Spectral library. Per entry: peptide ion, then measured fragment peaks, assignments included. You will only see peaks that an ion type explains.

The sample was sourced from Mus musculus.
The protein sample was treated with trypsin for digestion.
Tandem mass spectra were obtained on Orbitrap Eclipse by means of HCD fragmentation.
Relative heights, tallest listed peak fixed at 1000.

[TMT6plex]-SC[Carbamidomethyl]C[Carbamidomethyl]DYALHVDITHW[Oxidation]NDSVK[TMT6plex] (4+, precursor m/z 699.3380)
m/z 110.071 (1000) immonium H
m/z 136.076 (308) immonium Y
m/z 209.140 (149) int(HV-CO)
m/z 211.119 (32) int(TH-CO)
m/z 223.155 (33) int(LH-CO)
m/z 230.170 (257) tag ion
m/z 237.134 (105) int(HV)
m/z 239.114 (62) int(TH)
m/z 251.150 (89) int(LH)
m/z 317.202 (56) b1
m/z 322.187 (35) int(ALH)
m/z 340.140 (91) int(HW[Oxidation])
m/z 352.162 (152) int(HVD)
m/z 376.276 (494) y1
m/z 449.238 (31) a2
m/z 465.246 (93) int(LHVD)
m/z 475.344 (177) y2
m/z 477.233 (128) b2
m/z 488.258 (75) y6-H2O++
m/z 562.376 (382) y3
m/z 565.793 (40) y7++
m/z 609.269 (39) a3
m/z 618.770 (146) b8++
m/z 637.264 (58) b3
m/z 668.305 (50) b9++
m/z 677.403 (220) y4
m/z 725.818 (272) b10++
m/z 752.290 (965) b4
m/z 774.419 (57) y5-NH3
m/z 791.446 (285) y5
m/z 823.878 (45) b12-H2O++
m/z 824.380 (55) b12-H2O++ 13C
m/z 887.358 (95) a5
m/z 915.353 (415) b5
m/z 958.395 (114) a6
m/z 975.508 (106) y6-H2O
m/z 986.390 (667) b6
m/z 993.519 (98) y6
m/z 1071.479 (84) a7
m/z 1099.474 (479) b7
m/z 1130.578 (42) y7
How sure: high, 90%

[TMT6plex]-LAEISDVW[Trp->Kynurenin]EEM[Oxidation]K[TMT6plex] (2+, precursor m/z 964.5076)
m/z 201.087 (29) int(AE)
m/z 230.170 (1000) tag ion
m/z 314.171 (18) int(AEI)
m/z 315.259 (216) a1
m/z 316.150 (19) int(ISD)
m/z 343.254 (304) b1
m/z 376.276 (184) y1
m/z 386.296 (46) a2
m/z 414.291 (205) b2
m/z 459.313 (138) y2-CH4SO
m/z 515.339 (118) a3
m/z 543.333 (413) b3
m/z 588.355 (77) y3-CH4SO
m/z 628.423 (44) a4
m/z 656.418 (99) b4
m/z 693.340 (39) y9++
m/z 717.397 (48) y4-CH4SO
m/z 743.449 (40) b5
m/z 840.465 (23) b6-H2O
m/z 858.476 (274) b6
m/z 907.470 (37) y5-CH4SO
m/z 929.546 (17) a7
m/z 930.551 (17) a7 13C
m/z 957.546 (41) b7
m/z 958.547 (46) b7 13C
m/z 1006.538 (39) y6-CH4SO
m/z 1007.542 (46) y6-CH4SO 13C
m/z 1147.616 (31) b8
m/z 1208.597 (20) y8-CH4SO
m/z 1276.660 (20) b9
How sure: high, 90%